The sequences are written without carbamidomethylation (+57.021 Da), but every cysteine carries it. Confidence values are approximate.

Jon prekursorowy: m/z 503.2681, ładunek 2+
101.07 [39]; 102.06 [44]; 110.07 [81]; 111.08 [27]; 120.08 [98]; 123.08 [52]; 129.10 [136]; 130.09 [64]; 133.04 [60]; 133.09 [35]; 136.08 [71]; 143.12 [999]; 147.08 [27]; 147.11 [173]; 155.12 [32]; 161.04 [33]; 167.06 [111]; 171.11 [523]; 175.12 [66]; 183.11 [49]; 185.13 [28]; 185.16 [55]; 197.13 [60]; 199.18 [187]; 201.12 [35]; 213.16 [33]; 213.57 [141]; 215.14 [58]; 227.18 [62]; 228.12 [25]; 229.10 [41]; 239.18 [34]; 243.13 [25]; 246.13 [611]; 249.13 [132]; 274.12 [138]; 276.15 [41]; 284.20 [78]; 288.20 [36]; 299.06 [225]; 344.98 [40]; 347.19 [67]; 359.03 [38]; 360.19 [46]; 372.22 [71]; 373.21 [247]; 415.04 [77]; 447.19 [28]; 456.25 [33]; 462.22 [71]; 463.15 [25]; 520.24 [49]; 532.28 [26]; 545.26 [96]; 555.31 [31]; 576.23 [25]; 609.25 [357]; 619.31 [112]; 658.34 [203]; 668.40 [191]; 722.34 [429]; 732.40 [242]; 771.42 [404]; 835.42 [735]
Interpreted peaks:
- 147.11: y1
- 276.15: y2
- 347.19: y3
- 462.22: y4
- 609.25: y5
- 722.34: y6
- 835.42: y7
- 171.11: b2
- 284.20: b3
- 129.10: y1-H2O
- 130.09: y1-NH3
- 545.26: y5-CH4SO
- 658.34: y6-CH4SO
- 771.42: y7-CH4SO
- 143.12: a2
- 185.16: VL-CO internal
- 199.18: LL-CO internal
- 213.16: VL internal
- 227.18: LL internal
- 447.19: LM[Oxidation]DA internal
- 463.15: M[Oxidation]DAE internal
- 102.06: Imm-E
Peptide call: AVLLM[Oxidation]DAEK (almost certain)
Modified residues: oxidation on M5
Chemical formula: C43H76N10O15S
Precursor mass error: +0.4 ppm
Intensity explained: 57%
Bond coverage: 7 of 8
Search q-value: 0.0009
Protein match: E3 ubiquitin-protein ligase NEDD4-like (NEDD4L, Q96PU5)
Organism: Homo sapiens
Residues whose order the peaks leave open: A1-V2

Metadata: The sample was obtained from Homo sapiens. The sample was digested using trypsin. For these measurements the instrument was Q Exactive HF. Fragment m/z values are singly charged equivalents where a charge could be assigned, and as recorded otherwise.